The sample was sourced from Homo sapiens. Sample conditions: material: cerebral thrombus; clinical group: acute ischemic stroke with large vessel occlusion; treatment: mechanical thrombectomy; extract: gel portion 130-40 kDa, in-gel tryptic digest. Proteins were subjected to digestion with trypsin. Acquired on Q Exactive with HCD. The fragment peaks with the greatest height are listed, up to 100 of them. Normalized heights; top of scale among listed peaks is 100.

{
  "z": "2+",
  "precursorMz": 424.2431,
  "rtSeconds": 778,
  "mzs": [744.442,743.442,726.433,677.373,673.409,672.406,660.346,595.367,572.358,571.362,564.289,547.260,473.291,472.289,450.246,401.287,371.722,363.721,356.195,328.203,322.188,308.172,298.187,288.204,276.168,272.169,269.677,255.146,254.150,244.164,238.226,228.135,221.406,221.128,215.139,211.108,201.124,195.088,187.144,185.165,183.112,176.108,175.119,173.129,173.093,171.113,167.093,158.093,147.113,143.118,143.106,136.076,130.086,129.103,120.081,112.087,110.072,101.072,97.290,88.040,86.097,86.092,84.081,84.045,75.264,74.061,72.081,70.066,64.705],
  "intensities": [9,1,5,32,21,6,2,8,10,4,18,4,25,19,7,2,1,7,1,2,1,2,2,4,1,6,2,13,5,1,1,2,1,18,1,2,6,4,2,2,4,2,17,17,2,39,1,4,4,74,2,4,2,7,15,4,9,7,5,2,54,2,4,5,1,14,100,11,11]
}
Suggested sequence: AVLNQFR (0.95)
Formula: C38H62N12O10 | Share of listed intensity explained: 57% | Backbone bonds with an ion: 5 of 6 | From protein: Polyunsaturated fatty acid lipoxygenase ALOX12 (ALOX12, P18054) | Location: 622-628 | Protein's organism: Homo sapiens | Precursor neutral mass: 846.472 Da | Order taken from the database: A1-V2
What each peak is:
m/z 72.081: imm V
m/z 143.118: a2
m/z 86.097: imm L/I
m/z 171.113: b2
m/z 677.373: y5
m/z 564.289: y4
m/z 175.119: y1
m/z 120.081: imm F
m/z 101.072: imm Q
m/z 450.246: y3
m/z 84.045: imm Q-NH3
m/z 158.093: y1-NH3
m/z 112.087: imm R-NH3
m/z 547.260: y4-NH3
m/z 228.135: LN internal
m/z 660.346: y5-NH3
m/z 356.195: LNQ internal
m/z 322.188: y2